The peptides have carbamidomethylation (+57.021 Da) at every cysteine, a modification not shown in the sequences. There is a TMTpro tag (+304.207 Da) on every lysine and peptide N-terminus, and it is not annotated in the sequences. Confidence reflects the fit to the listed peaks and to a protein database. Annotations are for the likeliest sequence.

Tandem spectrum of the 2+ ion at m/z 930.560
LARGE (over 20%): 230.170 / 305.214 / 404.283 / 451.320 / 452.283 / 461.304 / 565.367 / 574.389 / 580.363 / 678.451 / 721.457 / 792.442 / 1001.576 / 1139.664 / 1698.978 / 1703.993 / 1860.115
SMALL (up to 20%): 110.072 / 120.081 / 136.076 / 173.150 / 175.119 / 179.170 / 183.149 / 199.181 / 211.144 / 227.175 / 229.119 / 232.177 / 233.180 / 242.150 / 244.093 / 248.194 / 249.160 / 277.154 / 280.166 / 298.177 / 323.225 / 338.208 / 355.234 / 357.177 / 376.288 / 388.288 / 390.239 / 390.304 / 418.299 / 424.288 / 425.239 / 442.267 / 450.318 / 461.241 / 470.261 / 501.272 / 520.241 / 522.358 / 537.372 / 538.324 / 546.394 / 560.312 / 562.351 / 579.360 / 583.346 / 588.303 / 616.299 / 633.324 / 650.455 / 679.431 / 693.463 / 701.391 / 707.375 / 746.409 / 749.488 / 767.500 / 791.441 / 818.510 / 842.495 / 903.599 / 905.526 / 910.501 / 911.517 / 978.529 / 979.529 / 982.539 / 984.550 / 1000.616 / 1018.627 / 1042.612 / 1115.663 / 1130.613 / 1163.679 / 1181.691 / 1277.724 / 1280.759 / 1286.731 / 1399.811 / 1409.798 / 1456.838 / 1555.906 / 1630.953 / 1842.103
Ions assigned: 451.320 = y1 +K; 580.363 = y2 +E; 679.431 = y3 +V; 842.495 = y4 +Y; 1042.612 = y6 +IS; 1139.664 = y7 +P; 1286.731 = y8 +F; 1399.811 = y9 +I; 1456.838 = y10 +G; 404.283 = b1 +V; 461.304 = b2 +G; 574.389 = b3 +I; 721.457 = b4 +F; 818.510 = b5 +P; 1018.627 = b7 +IS; 1181.691 = b8 +Y; 1280.759 = b9 +V; 1409.798 = b10 +E; 562.351 = y2-H2O; 911.517 = y5-H2O; 1000.616 = b7-H2O; 1163.679 = b8-H2O; 376.288 = a1; 546.394 = a3; 693.463 = a4; 1860.115 = parent; 280.166 = internal PIS-H2O; 298.177 = internal PIS; 461.241 = internal PISY; 560.312 = internal PISYV; 120.081 = immonium F; 136.076 = immonium Y; 305.214 = intact tag
Sequences that fit:
  VGIFPISYVEK | very strong
Elemental formula: C77[13C]14H144N14[15N]4O22
Calculated mass: 1859.1054 Da
Intensity explained: 53%
Backbone bonds with an ion: 9 of 10
Protein match: Sorbin and SH3 domain-containing protein 2 isoform X1 (SORBS2, A0A9F5MUI1)
Organism: Python bivittatus
Measured neutral mass: 1859.105 Da

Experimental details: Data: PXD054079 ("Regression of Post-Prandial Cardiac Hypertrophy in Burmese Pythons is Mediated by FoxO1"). The sample was prepared from Python bivittatus. Ventricle lysed in SDS buffer, reduced/alkylated, SP3 digestion with Lys-C/trypsin, TMTpro 16-plex labelling, high-pH reversed-phase fractionation into 12 fractions, nano C18 LC on Q Exactive HF-X, HCD MS2 data-dependent top-15. Experimental condition: material: heart ventricle tissue; mixed: pooled feeding timepoints (TMT multiplex). Proteolysis was carried out with trypsin. The spectra were recorded on Q Exactive HF-X. Fragment m/z values are singly charged equivalents where a charge could be assigned, and as recorded otherwise.